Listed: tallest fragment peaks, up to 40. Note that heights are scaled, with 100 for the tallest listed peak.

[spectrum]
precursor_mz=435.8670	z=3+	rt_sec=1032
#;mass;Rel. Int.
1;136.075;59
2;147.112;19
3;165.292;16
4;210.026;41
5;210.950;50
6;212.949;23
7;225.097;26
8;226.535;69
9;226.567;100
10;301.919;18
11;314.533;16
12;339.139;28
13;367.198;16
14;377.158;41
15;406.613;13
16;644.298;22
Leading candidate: SHNPPEYNGYK
Conf.: 0.99
Molecular formula: C58H80N16O19; Precursor error: +0.5 ppm
Fragment matches: {"y1": 147.11, "y3": 367.20, "y5": 644.30, "b2": 225.10, "b3": 339.14, "imm. Y": 136.08}

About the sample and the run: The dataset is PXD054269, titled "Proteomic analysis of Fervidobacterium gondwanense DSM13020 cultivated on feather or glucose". Source species: Fervidobacterium gondwanense DSM 13020. The sample: strain: DSM 13020; genome: CP126501. For digestion, trypsin was used. The instrument was Orbitrap Exploris 480.